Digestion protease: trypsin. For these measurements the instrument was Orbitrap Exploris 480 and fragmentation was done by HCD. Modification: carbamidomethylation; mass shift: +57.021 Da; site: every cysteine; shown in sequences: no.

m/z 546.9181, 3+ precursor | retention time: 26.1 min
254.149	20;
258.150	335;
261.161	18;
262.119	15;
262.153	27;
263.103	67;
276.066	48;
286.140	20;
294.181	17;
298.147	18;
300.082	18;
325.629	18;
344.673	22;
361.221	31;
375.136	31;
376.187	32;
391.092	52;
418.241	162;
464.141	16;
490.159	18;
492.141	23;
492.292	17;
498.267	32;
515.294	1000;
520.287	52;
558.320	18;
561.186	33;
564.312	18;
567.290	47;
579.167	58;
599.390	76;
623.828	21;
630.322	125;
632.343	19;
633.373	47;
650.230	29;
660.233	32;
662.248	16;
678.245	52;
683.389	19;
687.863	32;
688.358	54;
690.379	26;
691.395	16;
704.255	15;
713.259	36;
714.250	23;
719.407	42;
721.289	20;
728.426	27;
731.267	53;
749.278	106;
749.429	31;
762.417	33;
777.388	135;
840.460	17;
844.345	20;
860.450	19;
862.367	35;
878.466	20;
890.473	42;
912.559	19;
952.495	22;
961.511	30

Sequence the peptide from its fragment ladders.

Precursor (3+) at m/z 546.9181: neutral mass 1637.732 Da.

Beginning at water plus a proton (19.018), read the y ions from the C-terminus:
y2 262.153: +243.135 = possibly D + K, or R + S
y3 361.221: +99.068 = V
y4 418.241: +57.020 = G
y5 515.294: +97.053 = P
y6 630.322: +115.028 = D
y7 777.388: +147.066 = F
y8 890.473: +113.085 = L/I
y9 961.511: +71.038 = A
Last y ion to whole peptide (MH+): 677.23 = a gap (residues unknown)

The b series is read from the N-terminus and starts from a proton (1.007):
b ion 464.141: +463.134 = a gap (residues unknown)
b ion 579.167: +115.026 = D
b ion 678.245: +99.078 = V
b ion 749.278: +71.033 = A
b ion 862.367: +113.089 = L/I

Partial sequence: [gap 463.134]DVALFDPGV[gap 243.135]. L = Leu or Ile.

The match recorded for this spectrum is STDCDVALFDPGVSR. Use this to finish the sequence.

463.134 Da is STDC[Carbamidomethyl], whose residues add up to 463.137.
243.135 Da is SR, whose residues add up to 243.133.
The whole peptide comes to 1637.736 Da, against 1637.732 measured.

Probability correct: 99%
Peak assignments:
515.294  y5
258.150  y5++
418.241  y4
777.388  y7
630.322  y6
749.278  b7
263.103  int(FD)
579.167  b5
731.267  b7-H2O
678.245  b6
391.092  int(DCD)
276.066  int(DC)
890.473  y8
862.367  b8
660.233  b6-H2O
498.267  y5-NH3
376.187  int(LFD)
361.221  y3
375.136  int(CDV)
961.511  y9
262.153  y2
492.141  int(TDCD)
254.149  int(PGV)
844.345  b8-H2O
286.140  int(DVA)
490.159  int(DCDV)
261.161  int(LF)
464.141  b4